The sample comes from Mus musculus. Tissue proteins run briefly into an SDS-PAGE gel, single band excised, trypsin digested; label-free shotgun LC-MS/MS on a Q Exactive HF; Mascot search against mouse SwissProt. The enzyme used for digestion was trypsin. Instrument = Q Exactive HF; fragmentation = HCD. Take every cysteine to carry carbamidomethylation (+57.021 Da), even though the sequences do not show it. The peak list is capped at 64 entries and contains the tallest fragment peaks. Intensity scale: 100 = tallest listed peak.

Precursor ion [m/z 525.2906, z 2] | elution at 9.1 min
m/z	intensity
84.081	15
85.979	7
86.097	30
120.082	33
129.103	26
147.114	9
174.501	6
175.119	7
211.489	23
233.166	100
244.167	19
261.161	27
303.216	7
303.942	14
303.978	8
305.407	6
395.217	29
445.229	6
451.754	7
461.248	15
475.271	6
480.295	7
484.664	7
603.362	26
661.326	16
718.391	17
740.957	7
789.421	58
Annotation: 84.08 [immonium K-NH3], 86.10 [immonium L/I], 120.08 [immonium F], 129.10 [y1-H2O], 147.11 [y1], 233.17 [a2], 261.16 [b2], 303.22 [y2], 395.22 [y7^2], 451.75 [y8^2], 603.36 [y5], 718.39 [y6], 789.42 [y7]
Putative IDs: {"FIADGKDRK": "confident"}
Molecular formula: C46H76N14O14
Error: +0.1 ppm
Share of listed intensity explained: 72%
Protein match: Titin (Ttn, A2ASS6)
Organism: Mus musculus
Measured neutral mass: 1048.567 Da